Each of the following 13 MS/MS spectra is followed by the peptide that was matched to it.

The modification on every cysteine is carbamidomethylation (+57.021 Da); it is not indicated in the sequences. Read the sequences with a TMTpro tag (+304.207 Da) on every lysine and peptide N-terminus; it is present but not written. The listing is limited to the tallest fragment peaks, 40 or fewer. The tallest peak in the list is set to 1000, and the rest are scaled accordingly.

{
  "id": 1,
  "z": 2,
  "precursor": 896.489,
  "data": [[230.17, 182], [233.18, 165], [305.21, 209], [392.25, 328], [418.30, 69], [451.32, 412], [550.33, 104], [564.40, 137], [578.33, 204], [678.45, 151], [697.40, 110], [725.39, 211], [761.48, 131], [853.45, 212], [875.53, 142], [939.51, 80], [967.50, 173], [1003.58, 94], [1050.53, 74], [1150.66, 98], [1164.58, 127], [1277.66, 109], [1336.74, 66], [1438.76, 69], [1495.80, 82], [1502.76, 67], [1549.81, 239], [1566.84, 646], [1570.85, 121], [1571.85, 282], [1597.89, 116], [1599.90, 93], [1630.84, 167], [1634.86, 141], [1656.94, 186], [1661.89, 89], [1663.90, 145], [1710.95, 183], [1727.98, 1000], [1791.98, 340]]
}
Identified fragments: {"y1": 451.32, "y2": 564.40, "y3": 678.45, "b1": 392.25, "b2": 578.33, "b3": 725.39, "b4": 853.45, "b5": 967.50, "y4-CH4SO": 761.48, "y5-CH4SO": 875.53, "y6-CH4SO": 1003.58, "y7-CH4SO": 1150.66, "y8-CH4SO": 1336.74, "b6-CH4SO": 1050.53, "b7-CH4SO": 1164.58, "b8-CH4SO": 1277.66, "a2": 550.33, "a3": 697.40, "p": 1791.98, "whole tag": 305.21}
Interpretation: SWFQNM[Oxidation]NLK
Assignment confidence: 99%

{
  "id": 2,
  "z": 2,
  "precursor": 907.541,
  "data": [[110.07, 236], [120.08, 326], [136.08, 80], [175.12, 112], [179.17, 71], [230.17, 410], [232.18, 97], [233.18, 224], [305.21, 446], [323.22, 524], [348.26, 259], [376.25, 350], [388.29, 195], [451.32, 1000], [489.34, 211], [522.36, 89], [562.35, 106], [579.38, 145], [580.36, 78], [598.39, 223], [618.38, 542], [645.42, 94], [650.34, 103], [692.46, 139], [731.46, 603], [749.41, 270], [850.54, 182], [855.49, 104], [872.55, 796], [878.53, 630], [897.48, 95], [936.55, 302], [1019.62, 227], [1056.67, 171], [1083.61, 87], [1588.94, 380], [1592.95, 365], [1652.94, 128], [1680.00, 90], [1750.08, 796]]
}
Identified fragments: {"y1": 451.32, "y2": 579.38, "y3": 692.46, "y5": 936.55, "y6": 1083.61, "b1": 376.25, "b2": 489.34, "b3": 618.38, "b4": 731.46, "b5": 878.53, "y2-NH3": 562.35, "y5-CH4SO": 872.55, "y6-CH4SO": 1019.62, "a1": 348.26, "a5": 850.54, "F immonium": 120.08, "whole tag": 305.21}
Interpretation: ALELFPM[Oxidation]LQK
Assignment confidence: 99%

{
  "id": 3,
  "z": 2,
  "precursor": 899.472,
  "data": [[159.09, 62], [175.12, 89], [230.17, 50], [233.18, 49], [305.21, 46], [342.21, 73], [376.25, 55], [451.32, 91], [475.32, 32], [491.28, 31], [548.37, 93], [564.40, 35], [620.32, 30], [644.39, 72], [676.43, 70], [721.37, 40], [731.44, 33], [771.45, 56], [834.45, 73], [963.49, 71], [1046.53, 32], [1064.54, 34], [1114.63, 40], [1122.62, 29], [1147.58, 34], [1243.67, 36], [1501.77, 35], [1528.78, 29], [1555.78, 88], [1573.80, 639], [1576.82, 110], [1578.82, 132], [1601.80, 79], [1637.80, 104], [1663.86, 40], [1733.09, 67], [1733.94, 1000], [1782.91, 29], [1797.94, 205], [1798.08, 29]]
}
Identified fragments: {"y1": 175.12, "b2": 491.28, "b3": 620.32, "b4": 721.37, "b5": 834.45, "b6": 963.49, "b7": 1064.54, "y6-CH4SO": 771.45, "y9-CH4SO": 1114.63, "y10-CH4SO": 1243.67, "b7-H2O": 1046.53, "b8-CH4SO": 1147.58, "p": 1797.94, "W immonium": 159.09, "whole tag": 305.21}
Interpretation: GEETLETM[Oxidation]WLLR
Assignment confidence: 90%

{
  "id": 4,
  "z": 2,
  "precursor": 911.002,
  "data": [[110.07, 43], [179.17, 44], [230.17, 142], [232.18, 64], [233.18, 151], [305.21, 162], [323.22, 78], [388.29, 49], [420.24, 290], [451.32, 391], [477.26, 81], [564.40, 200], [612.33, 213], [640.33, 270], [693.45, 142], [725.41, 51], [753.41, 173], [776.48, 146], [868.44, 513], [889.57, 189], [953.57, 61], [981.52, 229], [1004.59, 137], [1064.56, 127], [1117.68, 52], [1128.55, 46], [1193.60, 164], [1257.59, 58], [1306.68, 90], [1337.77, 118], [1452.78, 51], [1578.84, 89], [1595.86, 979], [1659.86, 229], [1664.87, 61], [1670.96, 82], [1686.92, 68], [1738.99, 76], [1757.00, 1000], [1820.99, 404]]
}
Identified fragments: {"y1": 451.32, "y2": 564.40, "y3": 693.45, "y5": 953.57, "b1": 420.24, "b2": 477.26, "b3": 640.33, "b4": 753.41, "b5": 868.44, "b6": 981.52, "b7": 1128.55, "b8": 1257.59, "y4-CH4SO": 776.48, "y5-CH4SO": 889.57, "y6-CH4SO": 1004.59, "y7-CH4SO": 1117.68, "y9-CH4SO": 1337.77, "b7-CH4SO": 1064.56, "b8-CH4SO": 1193.60, "b9-CH4SO": 1306.68, "a3": 612.33, "a4": 725.41, "p": 1820.99, "whole tag": 305.21}
Interpretation: DGYIDLM[Oxidation]ELK
Assignment confidence: 99%

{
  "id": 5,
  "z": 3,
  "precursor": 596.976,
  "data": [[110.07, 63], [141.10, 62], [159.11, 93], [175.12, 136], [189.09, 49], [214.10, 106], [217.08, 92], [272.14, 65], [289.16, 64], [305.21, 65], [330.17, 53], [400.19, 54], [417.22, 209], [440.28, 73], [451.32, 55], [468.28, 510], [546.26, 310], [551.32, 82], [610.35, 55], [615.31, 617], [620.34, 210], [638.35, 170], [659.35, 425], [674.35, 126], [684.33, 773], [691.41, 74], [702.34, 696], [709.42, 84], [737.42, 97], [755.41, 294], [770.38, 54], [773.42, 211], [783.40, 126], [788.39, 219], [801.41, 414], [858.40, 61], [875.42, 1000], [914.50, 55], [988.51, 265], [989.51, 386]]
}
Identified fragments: {"y1": 175.12, "y2": 289.16, "y3": 417.22, "y4": 546.26, "y5": 659.35, "y6": 788.39, "y7": 875.42, "y8": 988.51, "b1": 468.28, "b2": 615.31, "b3": 702.34, "b4": 801.41, "b5": 914.50, "y2-NH3": 272.14, "y3-NH3": 400.19, "y6-H2O": 770.38, "y7-NH3": 858.40, "b2-CH4SO": 551.32, "b3-CH4SO": 638.35, "b3-H2O": 684.33, "b4-CH4SO": 737.42, "b4-H2O": 783.40, "a1": 440.28, "a3": 674.35, "a4": 773.42, "int(SE-CO)": 189.09, "int(SE)": 217.08, "int(ISE)": 330.17, "whole tag": 305.21}
Interpretation: YM[Oxidation]SVISELEQNR
Assignment confidence: 99%

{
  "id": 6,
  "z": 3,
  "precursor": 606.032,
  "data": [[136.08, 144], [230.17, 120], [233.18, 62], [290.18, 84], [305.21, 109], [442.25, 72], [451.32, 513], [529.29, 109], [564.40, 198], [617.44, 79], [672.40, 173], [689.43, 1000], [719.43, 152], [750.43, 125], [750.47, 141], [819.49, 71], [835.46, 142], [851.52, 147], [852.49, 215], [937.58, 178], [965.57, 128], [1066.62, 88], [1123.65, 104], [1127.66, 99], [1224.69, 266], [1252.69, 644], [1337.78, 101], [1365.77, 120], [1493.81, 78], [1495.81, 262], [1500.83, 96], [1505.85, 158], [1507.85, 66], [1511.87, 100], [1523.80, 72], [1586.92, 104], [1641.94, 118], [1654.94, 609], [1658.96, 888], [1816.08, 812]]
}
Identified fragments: {"y1": 451.32, "y2": 564.40, "y4": 750.47, "y5": 851.52, "y7": 1127.66, "b3": 689.43, "b4": 852.49, "b5": 965.57, "b6": 1066.62, "b7": 1123.65, "b8": 1252.69, "b9": 1365.77, "b3-NH3": 672.40, "b4-NH3": 835.46, "a5": 937.58, "a8": 1224.69, "a9": 1337.78, "p": 1816.08, "Y immonium": 136.08, "whole tag": 305.21}
Interpretation: RLDYITGEIK
Assignment confidence: 99%

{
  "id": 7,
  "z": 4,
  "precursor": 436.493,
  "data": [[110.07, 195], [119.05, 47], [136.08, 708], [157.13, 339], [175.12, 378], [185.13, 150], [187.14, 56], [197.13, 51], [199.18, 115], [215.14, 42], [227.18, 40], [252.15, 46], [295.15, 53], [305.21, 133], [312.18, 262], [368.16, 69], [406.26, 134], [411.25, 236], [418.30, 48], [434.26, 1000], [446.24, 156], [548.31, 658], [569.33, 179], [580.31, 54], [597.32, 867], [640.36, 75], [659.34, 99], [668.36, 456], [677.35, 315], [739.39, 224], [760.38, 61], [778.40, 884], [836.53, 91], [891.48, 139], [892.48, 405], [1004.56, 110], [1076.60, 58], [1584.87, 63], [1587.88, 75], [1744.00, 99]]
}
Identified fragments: {"y1": 175.12, "y2": 312.18, "y3": 411.25, "y4": 548.31, "y5": 677.35, "y6": 778.40, "y7": 891.48, "y7++": 446.24, "y8": 1004.56, "b1": 434.26, "b2": 597.32, "b3": 668.36, "b4": 739.39, "y2-NH3": 295.15, "y5-H2O": 659.34, "y6-H2O": 760.38, "a1": 406.26, "a2": 569.33, "a3": 640.36, "int(AI-CO)": 157.13, "int(AI)": 185.13, "int(LT-CO)": 187.14, "int(LT-H2O)": 197.13, "int(IL-CO)": 199.18, "int(LT)": 215.14, "int(IL)": 227.18, "int(TEH)": 368.16, "H immonium": 110.07, "Y immonium": 136.08, "whole tag": 305.21}
Interpretation: EYAAILTEHVHR
Assignment confidence: 99%

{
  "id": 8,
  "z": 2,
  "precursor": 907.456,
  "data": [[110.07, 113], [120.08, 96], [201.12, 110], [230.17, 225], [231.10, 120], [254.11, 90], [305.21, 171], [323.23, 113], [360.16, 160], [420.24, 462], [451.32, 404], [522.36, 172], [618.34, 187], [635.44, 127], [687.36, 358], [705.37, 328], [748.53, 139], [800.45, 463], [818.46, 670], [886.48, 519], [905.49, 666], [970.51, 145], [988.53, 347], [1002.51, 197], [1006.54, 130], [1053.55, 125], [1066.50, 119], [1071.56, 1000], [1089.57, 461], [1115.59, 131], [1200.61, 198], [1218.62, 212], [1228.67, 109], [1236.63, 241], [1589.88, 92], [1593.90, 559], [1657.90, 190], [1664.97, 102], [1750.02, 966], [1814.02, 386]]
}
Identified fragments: {"b1": 420.24, "b3": 618.34, "b4": 705.37, "b5": 818.46, "b6": 905.49, "b7": 1006.54, "b9": 1236.63, "y2-H2O": 201.12, "b4-H2O": 687.36, "b5-H2O": 800.45, "b7-H2O": 988.53, "b8-H2O": 1089.57, "b9-H2O": 1218.62, "int(TE)": 231.10, "int(LMD)": 360.16, "whole tag": 305.21}
Interpretation: DPTSLSTTELMDLS
Assignment confidence: 99%

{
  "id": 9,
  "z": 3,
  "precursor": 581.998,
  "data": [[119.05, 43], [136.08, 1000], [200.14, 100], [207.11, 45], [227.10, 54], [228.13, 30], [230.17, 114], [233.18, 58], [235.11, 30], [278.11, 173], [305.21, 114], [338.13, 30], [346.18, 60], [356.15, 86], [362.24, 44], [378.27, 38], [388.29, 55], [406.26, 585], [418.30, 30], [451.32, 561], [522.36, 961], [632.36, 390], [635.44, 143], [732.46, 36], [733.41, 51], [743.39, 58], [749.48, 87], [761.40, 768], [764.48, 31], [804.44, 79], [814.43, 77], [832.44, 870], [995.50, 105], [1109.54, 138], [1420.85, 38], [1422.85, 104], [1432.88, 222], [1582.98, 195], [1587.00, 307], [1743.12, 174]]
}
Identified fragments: {"y1": 451.32, "y2": 522.36, "y3": 635.44, "y4": 749.48, "b1": 406.26, "b3": 632.36, "b4": 761.40, "b5": 832.44, "b6": 995.50, "b7": 1109.54, "y4-NH3": 732.46, "b4-H2O": 743.39, "b5-H2O": 814.43, "a1": 378.27, "a4": 733.41, "a5": 804.44, "int(NI-CO)": 200.14, "int(AY-CO)": 207.11, "int(PE)": 227.10, "int(NI)": 228.13, "int(AY)": 235.11, "int(YN)": 278.11, "int(PEE-H2O)": 338.13, "int(PEE)": 356.15, "Y immonium": 136.08, "whole tag": 305.21}
Interpretation: TPEEAYNIAK
Assignment confidence: 99%

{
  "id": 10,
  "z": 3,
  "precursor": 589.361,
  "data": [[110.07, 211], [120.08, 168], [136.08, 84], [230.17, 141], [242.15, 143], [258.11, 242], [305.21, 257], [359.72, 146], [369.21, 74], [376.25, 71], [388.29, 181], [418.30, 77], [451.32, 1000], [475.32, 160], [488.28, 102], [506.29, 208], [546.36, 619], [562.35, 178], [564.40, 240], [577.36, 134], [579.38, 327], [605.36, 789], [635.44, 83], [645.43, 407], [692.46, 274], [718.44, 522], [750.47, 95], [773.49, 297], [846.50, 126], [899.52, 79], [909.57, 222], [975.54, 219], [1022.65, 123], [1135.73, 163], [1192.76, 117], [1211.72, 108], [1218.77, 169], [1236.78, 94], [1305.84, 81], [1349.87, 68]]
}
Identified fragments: {"y1": 451.32, "y2": 579.38, "y3": 692.46, "b2": 506.29, "b3": 605.36, "b4": 718.44, "b5": 846.50, "b6": 975.54, "y2-NH3": 562.35, "b2-H2O": 488.28, "a3": 577.36, "int(IQ)": 242.15, "int(QE)": 258.11, "whole tag": 305.21}
Interpretation: SNVIQEVLQK
Assignment confidence: 99%

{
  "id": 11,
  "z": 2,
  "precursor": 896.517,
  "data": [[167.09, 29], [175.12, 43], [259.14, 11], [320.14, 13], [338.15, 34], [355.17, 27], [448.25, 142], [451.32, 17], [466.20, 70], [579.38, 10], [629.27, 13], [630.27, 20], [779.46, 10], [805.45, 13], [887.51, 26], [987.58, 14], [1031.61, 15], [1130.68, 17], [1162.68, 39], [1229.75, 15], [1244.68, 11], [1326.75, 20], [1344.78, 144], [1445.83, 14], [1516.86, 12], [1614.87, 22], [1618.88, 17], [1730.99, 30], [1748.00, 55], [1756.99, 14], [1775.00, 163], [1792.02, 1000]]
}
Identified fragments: {"y1": 175.12, "y4": 448.25, "y9": 987.58, "y11": 1244.68, "b4": 805.45, "b6": 1031.61, "b7": 1130.68, "b8": 1229.75, "b9": 1344.78, "b10": 1445.83, "b11": 1516.86, "y2-NH3": 259.14, "p-H2O++": 887.51, "p": 1792.02}
Interpretation: SRQELIVVDTATR
Assignment confidence: 99%

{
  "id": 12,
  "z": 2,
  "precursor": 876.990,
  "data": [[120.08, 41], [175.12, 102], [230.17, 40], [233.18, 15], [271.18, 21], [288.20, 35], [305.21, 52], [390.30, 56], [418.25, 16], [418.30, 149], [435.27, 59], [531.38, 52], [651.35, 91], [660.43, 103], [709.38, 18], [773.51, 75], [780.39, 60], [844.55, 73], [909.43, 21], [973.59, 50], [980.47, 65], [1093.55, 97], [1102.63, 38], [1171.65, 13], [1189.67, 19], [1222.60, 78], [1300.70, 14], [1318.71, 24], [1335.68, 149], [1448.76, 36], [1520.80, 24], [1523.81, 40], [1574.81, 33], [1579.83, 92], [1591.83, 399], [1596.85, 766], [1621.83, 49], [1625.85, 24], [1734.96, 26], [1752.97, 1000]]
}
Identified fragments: {"y1": 175.12, "y2": 288.20, "y3": 435.27, "y5": 651.35, "y6": 780.39, "y7": 909.43, "y8": 980.47, "y9": 1093.55, "y10": 1222.60, "y11": 1335.68, "b1": 418.30, "b2": 531.38, "b3": 660.43, "b4": 773.51, "b5": 844.55, "b6": 973.59, "b7": 1102.63, "b8": 1189.67, "b9": 1318.71, "y2-NH3": 271.18, "y3-NH3": 418.25, "b8-H2O": 1171.65, "b9-H2O": 1300.70, "a1": 390.30, "p": 1752.97, "F immonium": 120.08, "whole tag": 305.21}
Interpretation: LLEIAEESEFLR
Assignment confidence: 99%

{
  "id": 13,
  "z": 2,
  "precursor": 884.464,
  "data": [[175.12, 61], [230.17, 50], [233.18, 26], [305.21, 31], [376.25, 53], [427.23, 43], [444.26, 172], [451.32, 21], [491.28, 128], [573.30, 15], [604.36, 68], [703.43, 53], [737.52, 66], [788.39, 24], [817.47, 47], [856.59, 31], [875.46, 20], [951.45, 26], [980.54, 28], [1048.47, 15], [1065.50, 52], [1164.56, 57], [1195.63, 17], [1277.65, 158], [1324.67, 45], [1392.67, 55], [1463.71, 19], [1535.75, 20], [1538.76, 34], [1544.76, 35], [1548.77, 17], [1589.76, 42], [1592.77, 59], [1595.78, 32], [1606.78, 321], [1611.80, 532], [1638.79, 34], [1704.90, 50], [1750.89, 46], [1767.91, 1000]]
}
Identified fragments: {"y1": 175.12, "y4": 444.26, "y5": 573.30, "y7": 788.39, "y8": 951.45, "y9": 1065.50, "y10": 1164.56, "y11": 1277.65, "y12": 1392.67, "b1": 376.25, "b2": 491.28, "b3": 604.36, "b4": 703.43, "b5": 817.47, "b6": 980.54, "b8": 1195.63, "b9": 1324.67, "y4-NH3": 427.23, "y9-NH3": 1048.47, "p-H2O++": 875.46, "p": 1767.91, "whole tag": 305.21}
Interpretation: ADIVNYSQEPATR
Assignment confidence: 99%

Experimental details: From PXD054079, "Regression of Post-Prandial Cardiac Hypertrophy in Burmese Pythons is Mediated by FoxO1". Biological source: Python bivittatus. Digestion protease: trypsin. Instrument: Q Exactive HF-X. Fragment peaks have been charge-reduced to 1+ wherever their charge could be determined.